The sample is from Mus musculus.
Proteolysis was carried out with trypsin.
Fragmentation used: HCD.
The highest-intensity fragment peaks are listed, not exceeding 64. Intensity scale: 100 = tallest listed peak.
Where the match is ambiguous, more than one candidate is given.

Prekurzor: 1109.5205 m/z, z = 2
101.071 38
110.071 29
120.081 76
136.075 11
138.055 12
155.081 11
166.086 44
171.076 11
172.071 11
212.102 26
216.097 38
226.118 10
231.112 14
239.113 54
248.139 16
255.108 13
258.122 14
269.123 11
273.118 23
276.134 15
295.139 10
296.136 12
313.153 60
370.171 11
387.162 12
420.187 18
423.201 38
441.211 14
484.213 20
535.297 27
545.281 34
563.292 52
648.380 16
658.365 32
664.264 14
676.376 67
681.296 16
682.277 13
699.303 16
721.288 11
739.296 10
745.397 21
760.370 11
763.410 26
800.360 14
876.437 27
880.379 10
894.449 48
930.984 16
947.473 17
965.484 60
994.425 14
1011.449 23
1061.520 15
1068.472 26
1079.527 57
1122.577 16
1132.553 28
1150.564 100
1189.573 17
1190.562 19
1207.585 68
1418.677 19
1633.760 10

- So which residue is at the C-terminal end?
  Phenylalanine (F).

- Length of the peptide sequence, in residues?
  22 residues in total.

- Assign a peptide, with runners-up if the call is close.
  * HTGPGILSMANAGPNTNGSQFF | near certain, 99%

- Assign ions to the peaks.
  immonium Q at 101.07, immonium H at 110.07, immonium F at 120.08, GP internal at 155.08, y1 at 166.09, NG internal at 172.07, PN internal at 212.10, NT internal at 216.10, AGP internal at 226.12, b2 at 239.11, QF-28 internal at 248.14, TNG-18 internal at 255.11, GPN internal at 269.12, TNG internal at 273.12, QF internal at 276.13, b3 at 296.14, y2 at 313.15, GPNT internal at 370.17, NTNG internal at 387.16, GSQF internal at 420.19, y3-18 at 423.20, y3 at 441.21, PNTNG internal at 484.21, a6 at 535.30, b6-18 at 545.28, b6 at 563.29, a7 at 648.38, b7-18 at 658.37, b7 at 676.38, y6-18 at 681.30, y6-17 at 682.28, y6 at 699.30, b8-18 at 745.40, b16^2+ at 760.37, b8 at 763.41, y7 at 800.36, b9-18 at 876.44, b9 at 894.45, b10-18 at 947.47, b10 at 965.48, y9-17 at 994.43, y9 at 1011.45, b11-18 at 1061.52, y10 at 1068.47, b11 at 1079.53, a12 at 1122.58, b12-18 at 1132.55, b12 at 1150.56, b13-18 at 1189.57, b13-17 at 1190.56, b13 at 1207.59, b15 at 1418.68, b17 at 1633.76

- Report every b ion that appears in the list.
  b2, b3, b6, b7, b8, b9, b10, b11, b12, b13, b15, b16 and b17.